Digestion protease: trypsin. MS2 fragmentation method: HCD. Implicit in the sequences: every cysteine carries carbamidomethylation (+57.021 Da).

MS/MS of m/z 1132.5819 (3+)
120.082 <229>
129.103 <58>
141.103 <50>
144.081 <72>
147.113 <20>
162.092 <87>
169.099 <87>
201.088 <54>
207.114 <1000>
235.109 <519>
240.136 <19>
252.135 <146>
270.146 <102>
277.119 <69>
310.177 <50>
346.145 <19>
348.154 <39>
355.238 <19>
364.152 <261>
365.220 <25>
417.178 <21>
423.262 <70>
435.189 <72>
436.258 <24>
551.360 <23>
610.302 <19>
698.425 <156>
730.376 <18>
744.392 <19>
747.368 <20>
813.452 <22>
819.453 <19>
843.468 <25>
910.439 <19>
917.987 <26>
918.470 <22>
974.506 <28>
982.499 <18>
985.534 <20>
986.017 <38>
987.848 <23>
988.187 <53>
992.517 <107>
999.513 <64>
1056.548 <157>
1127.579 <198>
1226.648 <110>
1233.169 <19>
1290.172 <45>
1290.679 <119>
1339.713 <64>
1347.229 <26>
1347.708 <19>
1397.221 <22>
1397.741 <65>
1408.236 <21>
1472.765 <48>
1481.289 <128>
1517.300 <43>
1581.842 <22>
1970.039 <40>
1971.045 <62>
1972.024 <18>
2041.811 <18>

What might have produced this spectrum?
#1 SFEAPATINSASLHPEKEFLVAGGEDFKLYK (99%)

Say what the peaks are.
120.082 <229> Imm-F
129.103 <58> y1-H2O+
141.103 <50> int. AP-CO
144.081 <72> n/a
147.113 <20> y1+
162.092 <87> n/a
169.099 <87> int. AP
201.088 <54> int. EA
207.114 <1000> a2+
235.109 <519> b2+
240.136 <19> int. APA
252.135 <146> int. PAT-H2O
270.146 <102> int. PAT
277.119 <69> int. FE
310.177 <50> y2+
346.145 <19> b3-H2O+
348.154 <39> int. FEA
355.238 <19> n/a
364.152 <261> b3+
365.220 <25> n/a
417.178 <21> b4-H2O+
423.262 <70> y3+
435.189 <72> b4+
436.258 <24> n/a
551.360 <23> y4+
610.302 <19> n/a
698.425 <156> y5+
730.376 <18> n/a
744.392 <19> int. PEKEFL
747.368 <20> n/a
813.452 <22> y6+
819.453 <19> n/a
843.468 <25> n/a
910.439 <19> n/a
917.987 <26> n/a
918.470 <22> n/a
974.506 <28> n/a
982.499 <18> y8-NH3+
985.534 <20> y17++
986.017 <38> n/a
987.848 <23> n/a
988.187 <53> n/a
992.517 <107> n/a
999.513 <64> y8+
1056.548 <157> y9+
1127.579 <198> y10+
1226.648 <110> y11+
1233.169 <19> n/a
1290.172 <45> y23++
1290.679 <119> y23++ 13C
1339.713 <64> y12+
1347.229 <26> n/a
1347.708 <19> n/a
1397.221 <22> y25++
1397.741 <65> n/a
1408.236 <21> n/a
1472.765 <48> y27-NH3++
1481.289 <128> y27++
1517.300 <43> n/a
1581.842 <22> n/a
1970.039 <40> y17+
1971.045 <62> y17+ 13C
1972.024 <18> n/a
2041.811 <18> n/a